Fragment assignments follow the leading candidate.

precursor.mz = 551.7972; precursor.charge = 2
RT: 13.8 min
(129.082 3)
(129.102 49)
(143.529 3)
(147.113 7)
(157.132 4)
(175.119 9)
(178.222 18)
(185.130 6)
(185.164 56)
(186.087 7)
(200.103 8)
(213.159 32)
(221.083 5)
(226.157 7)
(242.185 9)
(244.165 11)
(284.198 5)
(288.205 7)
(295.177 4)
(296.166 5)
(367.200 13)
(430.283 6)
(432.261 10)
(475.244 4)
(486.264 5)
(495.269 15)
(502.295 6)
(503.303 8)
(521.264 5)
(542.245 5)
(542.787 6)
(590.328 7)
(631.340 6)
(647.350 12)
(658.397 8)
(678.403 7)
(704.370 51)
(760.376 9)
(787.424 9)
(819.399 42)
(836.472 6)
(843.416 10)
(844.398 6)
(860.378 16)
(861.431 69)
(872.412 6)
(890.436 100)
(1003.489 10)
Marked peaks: internal-LA-CO at 157.13, y1 at 175.12, internal-LA at 185.13, a2 at 185.16, b2 at 213.16, b3 at 284.20, y2 at 288.21, y4 at 432.26, y5-NH3 at 486.26, prec-H2O++ at 542.79, y6 at 590.33, y7 at 647.35, y8 at 704.37, y9 at 819.40, y10 at 890.44
First choice: VLADGGSAGSLR (0.99)
Modifications: none | Chemical formula: C45H79N15O17 | Theoretical neutral mass: 1101.5778 Da | Mass error: +1.8 ppm | Share of listed intensity explained: 49% | Bonds covered: 8 of 11 | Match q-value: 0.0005 | Protein: Uncharacterized protein (I4F81_008459, A0ACC3C6Y7) | Location: 167-178 | Residues whose order the peaks leave open: V1-L2, S7-A8, G9-S10

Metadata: The sample was obtained from Pyropia haitanensis. The digesting enzyme was trypsin. Run on Orbitrap Fusion Lumos, fragmented with HCD.